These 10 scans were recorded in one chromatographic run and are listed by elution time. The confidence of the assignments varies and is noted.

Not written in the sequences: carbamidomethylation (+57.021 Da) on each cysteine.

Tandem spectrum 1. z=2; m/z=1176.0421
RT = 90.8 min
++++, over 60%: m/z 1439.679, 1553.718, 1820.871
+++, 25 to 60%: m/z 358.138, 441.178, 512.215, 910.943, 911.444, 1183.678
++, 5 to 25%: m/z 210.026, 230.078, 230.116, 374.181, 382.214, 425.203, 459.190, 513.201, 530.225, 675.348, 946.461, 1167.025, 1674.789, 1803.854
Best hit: NDQTAPAVNPYNFQDHIYDK with an M+1 precursor 0.90
Labelled peaks:
m/z 230.078: b2
m/z 230.116: internal-QT
m/z 358.138: b3
m/z 382.214: internal-PAVN
m/z 425.203: y3
m/z 441.178: b4-18
m/z 459.190: b4
m/z 512.215: b5-18
m/z 513.201: b5-17
m/z 530.225: b5
m/z 675.348: y5
m/z 910.943: y15^2
m/z 911.444: b9
m/z 946.461: y16^2
m/z 1167.025: p-17^2
m/z 1439.679: y11
m/z 1553.718: y12
m/z 1803.854: y15-17
m/z 1820.871: y15

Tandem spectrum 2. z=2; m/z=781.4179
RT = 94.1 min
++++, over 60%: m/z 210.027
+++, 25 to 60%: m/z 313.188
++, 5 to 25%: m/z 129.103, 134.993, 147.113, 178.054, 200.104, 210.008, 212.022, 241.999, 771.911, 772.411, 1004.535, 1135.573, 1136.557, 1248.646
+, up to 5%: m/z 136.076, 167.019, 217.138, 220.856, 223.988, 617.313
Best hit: QALIMAVDRDGLMK with an M+1 precursor 0.90
Labelled peaks:
m/z 129.103: y1-18
m/z 147.113: y1
m/z 200.104: b2
m/z 313.188: b3
m/z 771.911: p-18^2
m/z 772.411: p-17^2
m/z 1004.535: y9
m/z 1135.573: y10
m/z 1248.646: y11

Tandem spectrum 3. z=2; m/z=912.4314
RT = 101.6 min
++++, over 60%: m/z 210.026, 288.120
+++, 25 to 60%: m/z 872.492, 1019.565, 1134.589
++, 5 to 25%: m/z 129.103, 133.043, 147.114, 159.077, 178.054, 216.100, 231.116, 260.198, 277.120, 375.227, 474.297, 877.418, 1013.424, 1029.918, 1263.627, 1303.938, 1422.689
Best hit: TGELCQDFGNGGIVDLK with an M+1 precursor 0.55 or TGELCQ[+0.9840]DFGNGGIVDLK 0.35
Labelled peaks for the first candidate:
m/z 129.103: y1-18
m/z 133.043: imm(C(cam))
m/z 147.114: y1
m/z 159.077: b2
m/z 260.198: y2
m/z 288.120: b3
m/z 375.227: y3
m/z 474.297: y4
m/z 872.492: y9
m/z 1019.565: y10
m/z 1134.589: y11
m/z 1422.689: y13

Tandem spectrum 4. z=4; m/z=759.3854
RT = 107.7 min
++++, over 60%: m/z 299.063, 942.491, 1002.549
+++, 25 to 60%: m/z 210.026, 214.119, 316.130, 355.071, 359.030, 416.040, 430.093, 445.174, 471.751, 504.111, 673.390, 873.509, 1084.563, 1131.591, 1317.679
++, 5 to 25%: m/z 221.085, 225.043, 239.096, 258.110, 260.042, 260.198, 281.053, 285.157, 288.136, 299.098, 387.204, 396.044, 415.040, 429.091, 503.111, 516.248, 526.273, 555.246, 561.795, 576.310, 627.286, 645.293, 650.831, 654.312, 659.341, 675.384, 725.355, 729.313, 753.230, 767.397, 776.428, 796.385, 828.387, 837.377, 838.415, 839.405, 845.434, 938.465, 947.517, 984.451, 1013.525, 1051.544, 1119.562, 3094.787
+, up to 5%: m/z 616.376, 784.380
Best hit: AAAAPAEQEVIAAEAEQEAVAAPAEQEVAAK with an M+1 precursor 0.90
Labelled peaks:
m/z 214.119: b3
m/z 285.157: b4
m/z 471.751: y9^2
m/z 839.405: b9
m/z 845.434: y8
m/z 938.465: b10
m/z 942.491: y9
m/z 1013.525: y10
m/z 1051.544: b11
m/z 1084.563: y11

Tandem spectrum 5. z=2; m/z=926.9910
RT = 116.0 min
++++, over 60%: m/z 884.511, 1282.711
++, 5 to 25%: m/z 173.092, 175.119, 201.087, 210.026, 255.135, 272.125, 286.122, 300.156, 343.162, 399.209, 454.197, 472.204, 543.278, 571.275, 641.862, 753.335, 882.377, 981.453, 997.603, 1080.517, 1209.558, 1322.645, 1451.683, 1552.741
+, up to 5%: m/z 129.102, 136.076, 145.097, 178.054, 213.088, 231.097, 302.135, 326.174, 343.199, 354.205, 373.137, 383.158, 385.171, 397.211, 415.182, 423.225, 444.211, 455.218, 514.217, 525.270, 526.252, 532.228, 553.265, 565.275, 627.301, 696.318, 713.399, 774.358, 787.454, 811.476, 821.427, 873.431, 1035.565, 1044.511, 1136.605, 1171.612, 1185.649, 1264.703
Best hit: AEVN[+0.9840]GVPGMLPPLDTITK 0.99
Labelled peaks:
m/z 129.102: y1-18
m/z 173.092: a2
m/z 201.087: b2
m/z 272.125: internal-VN[+0.9840]G
m/z 286.122: internal-PGM
m/z 300.156: b3
m/z 326.174: internal-PLD
m/z 399.209: internal-PGML
m/z 415.182: b4
m/z 423.225: internal-PPLD
m/z 444.211: a5
m/z 454.197: b5-18
m/z 472.204: b5
m/z 543.278: a6
m/z 553.265: b6-18
m/z 571.275: b6
m/z 641.862: y12^2
m/z 787.454: y7
m/z 884.511: y8
m/z 997.603: y9
m/z 1185.649: y11
m/z 1264.703: y12-18
m/z 1282.711: y12

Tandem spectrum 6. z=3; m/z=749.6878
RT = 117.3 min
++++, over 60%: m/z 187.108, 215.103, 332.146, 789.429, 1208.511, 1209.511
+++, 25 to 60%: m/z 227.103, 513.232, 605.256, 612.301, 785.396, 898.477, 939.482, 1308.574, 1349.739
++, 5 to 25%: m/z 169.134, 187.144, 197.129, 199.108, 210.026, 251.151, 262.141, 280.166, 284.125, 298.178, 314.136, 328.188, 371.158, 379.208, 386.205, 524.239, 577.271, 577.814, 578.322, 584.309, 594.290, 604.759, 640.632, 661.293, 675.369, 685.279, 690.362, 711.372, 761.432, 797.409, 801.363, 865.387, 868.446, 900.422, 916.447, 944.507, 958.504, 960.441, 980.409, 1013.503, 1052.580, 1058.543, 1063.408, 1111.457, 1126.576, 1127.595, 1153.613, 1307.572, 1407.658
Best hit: DVLPEGSAAVVPMDGFHFDDK with an M+1 precursor 0.99
Labelled peaks:
m/z 187.108: a2
m/z 215.103: b2
m/z 262.141: y2
m/z 284.125: internal-PEG
m/z 328.188: b3
m/z 371.158: internal-PEGS
m/z 513.232: internal-PEGSAA
m/z 524.239: y4
m/z 604.759: y10^2
m/z 605.256: y10^2 M+1
m/z 661.293: y5
m/z 685.279: internal-PMDGFH
m/z 865.387: y7
m/z 939.482: b10
m/z 980.409: y8
m/z 1111.457: y9
m/z 1208.511: y10
m/z 1209.511: y10 M+1
m/z 1307.572: y11
m/z 1308.574: y11 M+1

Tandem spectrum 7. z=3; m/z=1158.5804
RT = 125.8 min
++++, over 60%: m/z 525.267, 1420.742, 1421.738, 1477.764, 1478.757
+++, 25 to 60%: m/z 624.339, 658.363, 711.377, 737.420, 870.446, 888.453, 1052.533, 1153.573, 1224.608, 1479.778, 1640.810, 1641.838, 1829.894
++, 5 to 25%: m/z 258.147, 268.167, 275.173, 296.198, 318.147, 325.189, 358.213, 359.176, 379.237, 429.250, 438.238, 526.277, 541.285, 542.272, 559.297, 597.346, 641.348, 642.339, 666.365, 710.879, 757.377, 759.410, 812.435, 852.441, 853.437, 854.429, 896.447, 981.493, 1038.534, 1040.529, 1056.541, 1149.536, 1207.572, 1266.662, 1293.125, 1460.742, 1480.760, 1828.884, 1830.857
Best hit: VTIMNVTEPAPIFASAGMYGPVATAEDIVSYQK with an M+3 precursor 0.99
Labelled peaks:
m/z 258.147: y2-17
m/z 268.167: internal-PVA
m/z 275.173: y2
m/z 296.198: b3-18
m/z 318.147: internal-YGP
m/z 325.189: internal-GPVA
m/z 358.213: internal-PIF
m/z 359.176: internal-IMN
m/z 379.237: internal-PAPI
m/z 429.250: internal-APIF
m/z 438.238: y3
m/z 525.267: y4
m/z 541.285: b5-18
m/z 542.272: b5-17
m/z 559.297: b5
m/z 597.346: internal-PAPIFA
m/z 624.339: y5
m/z 658.363: b6
m/z 710.879: y13^2
m/z 711.377: y13^2 M+1
m/z 737.420: y6
m/z 759.410: b7
m/z 852.441: y7
m/z 853.437: y7 M+1
m/z 870.446: b8-18
m/z 888.453: b8
m/z 981.493: y8
m/z 1038.534: b10-18
m/z 1052.533: y9
m/z 1056.541: b10
m/z 1207.572: y11-17
m/z 1224.608: y11
m/z 1266.662: b12
m/z 1420.742: y13
m/z 1421.738: y13 M+1
m/z 1460.742: y14-17
m/z 1477.764: y14
m/z 1478.757: y14 M+1
m/z 1640.810: y15
m/z 1828.884: y17
m/z 1829.894: y17 M+1

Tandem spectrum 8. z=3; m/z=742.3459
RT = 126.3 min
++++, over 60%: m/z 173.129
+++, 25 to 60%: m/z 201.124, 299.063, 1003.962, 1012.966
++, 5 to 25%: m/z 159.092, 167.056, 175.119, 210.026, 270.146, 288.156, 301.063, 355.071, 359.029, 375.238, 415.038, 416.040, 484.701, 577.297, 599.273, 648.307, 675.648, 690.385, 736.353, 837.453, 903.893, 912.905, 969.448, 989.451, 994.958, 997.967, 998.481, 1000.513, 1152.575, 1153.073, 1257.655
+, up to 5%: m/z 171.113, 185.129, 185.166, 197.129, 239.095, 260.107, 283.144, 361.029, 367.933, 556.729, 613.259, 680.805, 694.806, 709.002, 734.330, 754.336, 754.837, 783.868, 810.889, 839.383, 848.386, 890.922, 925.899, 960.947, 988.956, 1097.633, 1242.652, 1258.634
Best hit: TVSIEEVGDSGLYFLSDLSR plus a calcium ion in place of two protons (+37.947 Da), site not determined 0.90
Labelled peaks:
m/z 171.113: internal-GL
m/z 173.129: a2
m/z 175.119: y1
m/z 201.124: b2
m/z 270.146: b3-18
m/z 288.156: b3
m/z 375.238: y3
m/z 577.297: y5
m/z 675.648: y18^3
m/z 690.385: y6
m/z 734.330: y13^2
m/z 736.353: p-18^3
m/z 783.868: y14^2
m/z 837.453: y7
m/z 839.383: y15-18^2
m/z 848.386: y15^2
m/z 903.893: y16-18^2
m/z 912.905: y16^2
m/z 960.947: y17-17^2
m/z 969.448: y17^2
m/z 1000.513: y8
m/z 1003.962: y18-18^2
m/z 1012.966: y18^2
m/z 1257.655: y11

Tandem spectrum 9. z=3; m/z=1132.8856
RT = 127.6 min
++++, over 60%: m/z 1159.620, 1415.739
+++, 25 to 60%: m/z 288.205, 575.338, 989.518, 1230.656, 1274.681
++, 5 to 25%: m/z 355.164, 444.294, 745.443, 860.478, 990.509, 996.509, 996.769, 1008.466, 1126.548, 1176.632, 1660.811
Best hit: FVLN[+0.9840]DDPVEAIAFSQAGGM[+15.9949]GQAGLEDAVMGVLR with an M+2 precursor 0.45 or FVLNDDPVEAIAFSQAGGM[+15.9949]GQAGLEDAVMGVLR with an M+3 precursor 0.25 or FVLNDDPVEAIAFSQ[+0.9840]AGGM[+15.9949]GQAGLEDAVMGVLR with an M+2 precursor 0.15
Labelled peaks for the first candidate:
m/z 288.205: y2
m/z 444.294: y4
m/z 575.338: y5
m/z 745.443: y7
m/z 860.478: y8
m/z 989.518: y9
m/z 1126.548: p-17^3
m/z 1159.620: y11
m/z 1230.656: y12
m/z 1415.739: y14

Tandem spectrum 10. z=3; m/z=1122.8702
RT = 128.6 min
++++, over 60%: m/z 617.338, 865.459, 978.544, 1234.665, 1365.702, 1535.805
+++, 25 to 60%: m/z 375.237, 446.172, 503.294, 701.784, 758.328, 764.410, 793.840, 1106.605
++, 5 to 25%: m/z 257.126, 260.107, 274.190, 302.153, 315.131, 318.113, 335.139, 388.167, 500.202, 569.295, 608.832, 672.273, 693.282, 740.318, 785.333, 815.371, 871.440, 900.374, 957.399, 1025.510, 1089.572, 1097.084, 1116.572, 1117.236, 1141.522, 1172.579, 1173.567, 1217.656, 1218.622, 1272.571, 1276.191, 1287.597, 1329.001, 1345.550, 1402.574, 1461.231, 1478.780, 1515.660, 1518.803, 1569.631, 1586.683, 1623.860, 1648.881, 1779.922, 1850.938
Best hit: MADQPEGTDNSAQGLAMLGLMQQLTFNGATVR with an M+1 precursor 0.99
Labelled peaks:
m/z 257.126: internal-QQ
m/z 260.107: internal-MQ
m/z 274.190: y2
m/z 302.153: internal-MLG
m/z 315.131: internal-ADQ
m/z 318.113: b3
m/z 375.237: y3
m/z 388.167: internal-MQQ
m/z 446.172: b4
m/z 500.202: internal-PEGTD
m/z 503.294: y5
m/z 608.832: y11-18^2
m/z 617.338: y6
m/z 672.273: b6
m/z 764.410: y7
m/z 865.459: y8
m/z 978.544: y9
m/z 1089.572: y10-17
m/z 1106.605: y10
m/z 1217.656: y11-17
m/z 1234.665: y11
m/z 1345.550: b13
m/z 1365.702: y12
m/z 1402.574: b14
m/z 1478.780: y13
m/z 1515.660: b15
m/z 1518.803: y14-17
m/z 1535.805: y14
m/z 1569.631: b16-17
m/z 1586.683: b16
m/z 1648.881: y15
m/z 1779.922: y16
m/z 1850.938: y17

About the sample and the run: The digest was prepared with trypsin. Analysis was carried out on Q Exactive.